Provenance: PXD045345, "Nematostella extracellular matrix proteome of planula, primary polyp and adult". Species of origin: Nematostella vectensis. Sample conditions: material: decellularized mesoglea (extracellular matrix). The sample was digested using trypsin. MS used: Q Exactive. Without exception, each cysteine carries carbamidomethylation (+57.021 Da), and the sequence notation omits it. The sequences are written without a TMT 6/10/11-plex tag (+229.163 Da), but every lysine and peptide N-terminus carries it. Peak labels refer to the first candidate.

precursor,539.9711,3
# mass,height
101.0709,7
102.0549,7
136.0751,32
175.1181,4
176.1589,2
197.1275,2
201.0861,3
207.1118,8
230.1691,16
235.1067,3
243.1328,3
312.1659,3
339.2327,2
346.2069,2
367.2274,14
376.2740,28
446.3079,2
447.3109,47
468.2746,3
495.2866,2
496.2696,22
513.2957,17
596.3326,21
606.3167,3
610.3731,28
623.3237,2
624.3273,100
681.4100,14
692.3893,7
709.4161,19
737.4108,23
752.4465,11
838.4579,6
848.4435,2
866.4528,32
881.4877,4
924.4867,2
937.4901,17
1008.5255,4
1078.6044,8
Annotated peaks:
376.27	y(1) +K
447.31	y(2) +A
610.37	y(3) +Y
681.41	y(4) +A
752.45	y(5) +A
881.49	y(6) +E
367.23	b(1) +H
496.27	b(2) +E
624.33	b(3) +Q
737.41	b(4) +I
866.45	b(5) +E
937.49	b(6) +A
1008.53	b(7) +A
606.32	b(3)-H2O
848.44	b(5)-H2O
339.23	a(1)
468.27	a(2)
596.33	a(3)
709.42	a(4)
838.46	a(5)
201.09	int(EA)
207.11	int(AY-CO)
235.11	int(AY)
243.13	int(IE)
101.07	imm. Q
102.05	imm. E
136.08	imm. Y
230.17	cleaved tag
Best match: HEQIEAAYAK - 99%
Modifications: only the fixed ones
Theoretical neutral mass: 1616.8928 Da
Error: -0.8 ppm
Share of listed intensity explained: 90%
Bonds covered: 9 of 9
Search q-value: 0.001
Stretches of unproven order: none